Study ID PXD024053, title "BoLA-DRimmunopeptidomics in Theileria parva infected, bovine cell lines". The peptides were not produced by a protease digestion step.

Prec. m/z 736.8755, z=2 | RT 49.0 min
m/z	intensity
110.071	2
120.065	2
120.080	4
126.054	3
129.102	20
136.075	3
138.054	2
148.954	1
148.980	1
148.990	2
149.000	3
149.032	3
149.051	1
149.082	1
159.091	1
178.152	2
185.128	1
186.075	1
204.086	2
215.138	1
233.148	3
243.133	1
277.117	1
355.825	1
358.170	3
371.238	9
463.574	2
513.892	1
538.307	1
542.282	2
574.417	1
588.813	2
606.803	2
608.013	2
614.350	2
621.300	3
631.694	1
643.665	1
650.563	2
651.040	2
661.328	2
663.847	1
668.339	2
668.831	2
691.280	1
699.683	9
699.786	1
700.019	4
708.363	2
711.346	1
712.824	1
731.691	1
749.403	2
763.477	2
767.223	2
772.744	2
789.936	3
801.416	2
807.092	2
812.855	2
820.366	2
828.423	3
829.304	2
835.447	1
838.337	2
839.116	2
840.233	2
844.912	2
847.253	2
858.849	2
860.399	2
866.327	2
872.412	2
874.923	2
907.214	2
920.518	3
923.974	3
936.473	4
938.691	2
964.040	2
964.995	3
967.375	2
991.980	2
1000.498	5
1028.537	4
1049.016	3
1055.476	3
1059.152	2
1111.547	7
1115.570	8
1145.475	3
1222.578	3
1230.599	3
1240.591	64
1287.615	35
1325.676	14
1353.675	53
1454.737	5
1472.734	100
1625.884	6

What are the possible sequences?
GKGDSSIRYFEIT
Confidence: secure

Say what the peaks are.
1472.73 (precursor+); 1240.59 (b11+); 1353.68 (b12+); 1287.62 (y11+); 1325.68 (a12+); 1115.57 (y9+); 1111.55 (b10+); 1028.54 (y8+); 120.08 (F immonium); 233.15 (y2+); 1222.58 (b11-H2O+); 136.08 (Y immonium); 828.42 (y6+); 358.17 (b4+); 1230.60 (y10+); 668.83 (b12-NH3++); 708.36 (y12++); 801.42 (b8+); 668.34 (b12-H2O++); 120.07 (y1+); 215.14 (y2-H2O+); 243.13 (internal-EI); 277.12 (internal-FE)